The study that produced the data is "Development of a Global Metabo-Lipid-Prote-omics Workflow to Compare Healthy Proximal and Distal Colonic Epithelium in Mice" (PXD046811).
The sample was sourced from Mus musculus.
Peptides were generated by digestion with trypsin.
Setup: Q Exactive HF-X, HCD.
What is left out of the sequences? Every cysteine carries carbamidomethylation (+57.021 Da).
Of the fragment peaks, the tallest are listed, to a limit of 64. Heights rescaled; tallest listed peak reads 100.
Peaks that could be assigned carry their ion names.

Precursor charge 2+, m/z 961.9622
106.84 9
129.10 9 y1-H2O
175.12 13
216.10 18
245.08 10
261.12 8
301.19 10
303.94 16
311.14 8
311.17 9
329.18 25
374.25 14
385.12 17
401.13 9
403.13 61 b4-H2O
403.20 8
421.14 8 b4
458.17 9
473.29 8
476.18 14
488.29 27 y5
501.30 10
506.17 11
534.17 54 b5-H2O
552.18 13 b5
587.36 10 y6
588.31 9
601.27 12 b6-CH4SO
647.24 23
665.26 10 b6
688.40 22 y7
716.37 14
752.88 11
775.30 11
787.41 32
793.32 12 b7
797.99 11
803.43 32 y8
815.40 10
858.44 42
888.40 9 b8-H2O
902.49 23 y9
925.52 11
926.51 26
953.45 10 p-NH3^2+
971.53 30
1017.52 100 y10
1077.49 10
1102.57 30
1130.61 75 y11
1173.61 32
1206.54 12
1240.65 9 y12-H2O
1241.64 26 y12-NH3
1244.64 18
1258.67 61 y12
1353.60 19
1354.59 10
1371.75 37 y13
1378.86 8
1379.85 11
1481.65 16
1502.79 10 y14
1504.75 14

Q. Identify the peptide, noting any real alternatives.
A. {"EGSM(+15.99)MLQIDVDTVNGGLK": "near certain"}

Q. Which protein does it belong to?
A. Methanethiol oxidase (Selenbp1, P17563), residues 420 to 437.

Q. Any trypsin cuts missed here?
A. Zero.